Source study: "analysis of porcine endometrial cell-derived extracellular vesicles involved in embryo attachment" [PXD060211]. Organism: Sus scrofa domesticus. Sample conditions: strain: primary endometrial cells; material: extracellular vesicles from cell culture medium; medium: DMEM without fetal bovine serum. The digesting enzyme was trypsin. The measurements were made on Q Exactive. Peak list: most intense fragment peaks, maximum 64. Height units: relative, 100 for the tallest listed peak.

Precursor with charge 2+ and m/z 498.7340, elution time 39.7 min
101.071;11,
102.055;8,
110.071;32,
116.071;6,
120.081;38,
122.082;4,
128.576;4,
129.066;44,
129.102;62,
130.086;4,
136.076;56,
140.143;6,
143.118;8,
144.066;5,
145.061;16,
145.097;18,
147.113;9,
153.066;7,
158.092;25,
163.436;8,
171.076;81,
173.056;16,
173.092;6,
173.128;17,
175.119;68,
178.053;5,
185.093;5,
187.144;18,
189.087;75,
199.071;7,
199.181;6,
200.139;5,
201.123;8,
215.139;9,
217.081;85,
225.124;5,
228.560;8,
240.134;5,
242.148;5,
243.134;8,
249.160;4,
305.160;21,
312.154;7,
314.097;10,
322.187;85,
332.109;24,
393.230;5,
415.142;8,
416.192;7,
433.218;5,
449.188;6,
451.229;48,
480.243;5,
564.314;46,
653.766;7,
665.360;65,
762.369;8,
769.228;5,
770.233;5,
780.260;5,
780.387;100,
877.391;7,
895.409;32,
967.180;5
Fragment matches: 175.12 y1 +R, 322.19 y2 +F, 451.23 y3 +E, 564.31 y4 +I, 665.36 y5 +T, 780.39 y6 +D, 895.41 y7 +D, 217.08 b2 +TD, 332.11 b3 +D, 158.09 y1-NH3, 305.16 y2-NH3, 433.22 y3-H2O, 199.07 b2-H2O, 314.10 b3-H2O, 415.14 b4-H2O, 189.09 a2, 187.14 internal TI-CO, 215.14 internal TI, 225.12 internal IE-H2O, 243.13 internal IE, 102.06 E immonium, 120.08 F immonium
Interpretation: TDDTIEFR
Estimated probability: 0.99
Mods: none
Calculated monoisotopic mass: 995.4560 Da
Mass error: -2.5 ppm
Intensity explained: 59%
Bond coverage: 7 of 7
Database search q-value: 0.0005
Neutral mass: 995.453 Da
Order taken from the database: none